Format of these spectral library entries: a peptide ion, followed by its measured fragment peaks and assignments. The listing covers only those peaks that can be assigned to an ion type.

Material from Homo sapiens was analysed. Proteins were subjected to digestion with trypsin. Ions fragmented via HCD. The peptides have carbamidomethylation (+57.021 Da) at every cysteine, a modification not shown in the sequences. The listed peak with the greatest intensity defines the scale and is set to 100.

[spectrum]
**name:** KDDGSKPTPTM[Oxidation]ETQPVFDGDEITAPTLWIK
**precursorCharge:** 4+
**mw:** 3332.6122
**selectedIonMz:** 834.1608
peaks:
mz 929.549 abund 100 "y8"
mz 757.462 abund 91 "y6"
mz 766.849 abund 74 "b14++"
mz 864.911 abund 54 "b16++"
mz 1146.505 abund 41 "b21++"
mz 828.501 abund 38 "y7"
mz 1081.981 abund 19 "b20++"
mz 938.445 abund 19 "b17++"
mz 1042.634 abund 18 "y9"
mz 435.151 abund 17 "int FDGD"
mz 446.276 abund 17 "y3"
mz 120.081 abund 15 "imm(F)"
mz 995.961 abund 15 "b18++"
mz 169.134 abund 15 "int PV-CO"
mz 197.129 abund 15 "int PV"
mz 379.234 abund 15 "y6++"
mz 757.843 abund 15 "b14-H2O++"
mz 498.272 abund 11 "int PTLW"
mz 288.083 abund 11 "int DDG"
mz 260.198 abund 10 "y2"
mz 129.103 abund 10 "y1-H2O"
mz 459.224 abund 10 "int PVFD"
mz 856.400 abund 10 "b16-NH3++"
mz 359.157 abund 9 "b3"
mz 1137.493 abund 9 "b21-H2O++"
mz 711.328 abund 8 "b7-NH3"
mz 417.128 abund 8 "int DGDE"
mz 702.825 abund 8 "b13++"
mz 1532.685 abund 7 "b14"
mz 245.077 abund 7 "int DE"
mz 173.056 abund 7 "int DG"
mz 559.362 abund 7 "y4"
mz 611.361 abund 7 "int PTLWI"
mz 147.113 abund 7 "y1"
mz 294.181 abund 6 "int PTL-H2O"
mz 263.103 abund 6 "int FD"
mz 302.098 abund 6 "int GDE"
mz 693.817 abund 6 "b13-H2O++"
mz 159.092 abund 6 "imm(W)"
mz 199.108 abund 6 "int PT"
mz 312.192 abund 6 "int PTL"
mz 215.139 abund 5 "int IT"
mz 130.087 abund 5 "y1-NH3"
Posterior probability: 99%

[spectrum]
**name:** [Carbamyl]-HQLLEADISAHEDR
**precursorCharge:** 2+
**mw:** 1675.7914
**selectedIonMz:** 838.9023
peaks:
mz 309.131 abund 100 "b2"
mz 1255.591 abund 96 "y11"
mz 1142.507 abund 80 "y10"
mz 827.401 abund 75 "y7"
mz 1368.675 abund 74 "y12"
mz 175.119 abund 69 "y1"
mz 405.188 abund 69 "b3-NH3"
mz 1013.464 abund 58 "y9"
mz 292.104 abund 53 "b2-NH3"
mz 181.072 abund 45 "b1"
mz 422.215 abund 41 "b3"
mz 942.427 abund 39 "y8"
mz 153.077 abund 34 "a1"
mz 714.316 abund 30 "y6"
mz 290.146 abund 25 "y2"
mz 1496.736 abund 23 "y13"
mz 518.272 abund 18 "b4-NH3"
mz 627.284 abund 16 "y5"
mz 556.247 abund 14 "y4"
mz 1479.712 abund 13 "y13-NH3"
mz 1124.493 abund 12 "y10-H2O"
mz 419.188 abund 12 "y3"
mz 647.313 abund 12 "b5-NH3"
mz 242.150 abund 11 "int QL"
Posterior probability: 99%